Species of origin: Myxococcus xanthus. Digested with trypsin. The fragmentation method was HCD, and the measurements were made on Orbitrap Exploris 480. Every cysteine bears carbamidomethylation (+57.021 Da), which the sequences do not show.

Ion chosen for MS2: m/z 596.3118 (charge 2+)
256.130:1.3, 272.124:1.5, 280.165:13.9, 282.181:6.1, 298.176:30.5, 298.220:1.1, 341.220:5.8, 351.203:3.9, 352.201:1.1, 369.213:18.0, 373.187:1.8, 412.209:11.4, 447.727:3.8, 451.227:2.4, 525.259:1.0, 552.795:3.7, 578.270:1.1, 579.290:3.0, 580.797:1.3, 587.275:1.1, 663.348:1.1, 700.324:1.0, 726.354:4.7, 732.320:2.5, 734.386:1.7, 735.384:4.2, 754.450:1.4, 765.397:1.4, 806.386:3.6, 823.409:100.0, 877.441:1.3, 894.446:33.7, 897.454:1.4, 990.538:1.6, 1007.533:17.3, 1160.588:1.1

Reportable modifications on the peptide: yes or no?
Negative.

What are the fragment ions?
823.41 (y6), 894.45 (y7), 298.18 (b3), 369.21 (b4), 1007.53 (y8), 280.17 (b3-H2O), 412.21 (y6^2), 282.18 (int. PLA), 341.22 (a4), 726.35 (y5), 351.20 (b4-H2O), 447.73 (y7^2), 552.80 (y9^2), 806.39 (y6-NH3), 579.29 (y4), 451.23 (y3), 373.19 (int. PFQ)

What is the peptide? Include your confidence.
SPLAPFQFER (very strong)

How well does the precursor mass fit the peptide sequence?
The m/z should be 596.3115 in theory, so the error is +0.5 ppm.

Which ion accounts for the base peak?
You are looking at y6 at m/z 823.409, which corresponds to the last 6 residues (PFQFER), charge 1+.

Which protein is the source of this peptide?
Hydroxyacid dehydrogenase (BHS09_36695, A0AAE6KW79), residues 14 to 23; number of other genes with the same peptide: 2.